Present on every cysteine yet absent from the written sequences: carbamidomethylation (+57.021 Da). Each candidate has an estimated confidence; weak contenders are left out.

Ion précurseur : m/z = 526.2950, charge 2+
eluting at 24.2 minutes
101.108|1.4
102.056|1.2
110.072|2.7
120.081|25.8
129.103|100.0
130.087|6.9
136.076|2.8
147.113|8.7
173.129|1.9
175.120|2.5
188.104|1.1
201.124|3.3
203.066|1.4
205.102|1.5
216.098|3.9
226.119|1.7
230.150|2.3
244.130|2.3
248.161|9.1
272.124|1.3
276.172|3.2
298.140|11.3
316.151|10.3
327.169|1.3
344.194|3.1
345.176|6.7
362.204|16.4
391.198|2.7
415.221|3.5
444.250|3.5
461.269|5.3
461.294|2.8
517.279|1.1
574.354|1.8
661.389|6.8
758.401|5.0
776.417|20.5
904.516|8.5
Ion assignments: 147.113 (y1 +K), 248.161 (y2 +T), 362.204 (y3 +N), 461.269 (y4 +V), 574.354 (y5 +L), 661.389 (y6 +S), 776.417 (y7 +D), 904.516 (y8 +K), 276.172 (b2 +FK), 391.198 (b3 +D), 129.103 (y1-H2O), 130.087 (y1-NH3), 230.150 (y2-H2O), 344.194 (y3-H2O), 345.176 (y3-NH3), 444.250 (y4-NH3), 758.401 (y7-H2O), 173.129 (SL-CO internal), 188.104 (NT-CO internal), 201.124 (SL internal), 203.066 (DS internal), 216.098 (NT internal), 244.130 (KD internal), 298.140 (DSL-H2O internal), 316.151 (DSL internal), 415.221 (DSLV internal), 101.108 (immonium K), 120.081 (immonium F)
Top hit: FKDSLVNTK (near certain, 99%)
Molecular formula: C47H78N12O15 | Calculated monoisotopic mass: 1050.5710 Da | Error: +4.3 ppm | Share of listed intensity explained: 94% | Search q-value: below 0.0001 | Precursor neutral mass: 1050.575 Da | Order not fixed by the main ion series: none

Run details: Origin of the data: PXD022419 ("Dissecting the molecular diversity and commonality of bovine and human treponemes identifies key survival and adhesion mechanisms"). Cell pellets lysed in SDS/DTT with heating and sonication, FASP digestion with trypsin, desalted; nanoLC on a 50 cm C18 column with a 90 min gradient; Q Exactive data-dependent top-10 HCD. The proteins were cleaved with trypsin. Instrument for these spectra: Q Exactive.